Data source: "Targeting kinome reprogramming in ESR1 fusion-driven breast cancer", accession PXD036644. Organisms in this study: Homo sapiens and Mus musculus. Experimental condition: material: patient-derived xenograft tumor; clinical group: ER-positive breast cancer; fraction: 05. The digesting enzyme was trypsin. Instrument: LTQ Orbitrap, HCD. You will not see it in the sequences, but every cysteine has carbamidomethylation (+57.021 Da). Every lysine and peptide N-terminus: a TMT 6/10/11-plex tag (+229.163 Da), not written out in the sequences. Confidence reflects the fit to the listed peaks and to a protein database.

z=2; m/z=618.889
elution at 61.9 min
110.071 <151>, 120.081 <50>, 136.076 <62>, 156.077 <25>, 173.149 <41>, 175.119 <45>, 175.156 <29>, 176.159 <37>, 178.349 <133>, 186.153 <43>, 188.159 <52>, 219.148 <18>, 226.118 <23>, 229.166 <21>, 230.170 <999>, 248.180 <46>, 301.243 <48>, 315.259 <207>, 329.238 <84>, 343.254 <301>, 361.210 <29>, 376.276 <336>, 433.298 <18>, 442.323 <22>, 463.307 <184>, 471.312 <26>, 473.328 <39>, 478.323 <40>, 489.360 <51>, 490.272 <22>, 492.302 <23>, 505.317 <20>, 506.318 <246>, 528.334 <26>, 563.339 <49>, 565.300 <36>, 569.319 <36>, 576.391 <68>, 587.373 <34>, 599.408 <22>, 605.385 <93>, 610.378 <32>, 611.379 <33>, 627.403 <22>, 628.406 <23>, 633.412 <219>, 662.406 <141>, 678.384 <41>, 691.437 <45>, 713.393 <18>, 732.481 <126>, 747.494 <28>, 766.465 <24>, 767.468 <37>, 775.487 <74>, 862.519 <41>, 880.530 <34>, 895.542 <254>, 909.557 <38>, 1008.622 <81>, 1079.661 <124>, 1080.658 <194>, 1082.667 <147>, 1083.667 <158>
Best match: LQGVFSK
Estimated confidence: near certain
Competing matches: none close
Backbone bonds with an ion: 6 of 6; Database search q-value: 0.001; Observed mass: 1235.763 Da; Residues the ladder does not order: none
Peak annotations:
120.081,Imm-F
230.170,tag ion
315.259,a1
343.254,b1
376.276,y1
463.307,y2
471.312,b2
528.334,b3
599.408,a4
610.378,y3
627.403,b4
691.437,y4-18
766.465,y5
Further peaks fit a co-eluting peptide: VYAVLSK/2 at m/z 619.40, with b2 492.302, b3 563.339, y3 576.391, b4 662.406, b5 775.487, b6 862.519, y6 909.557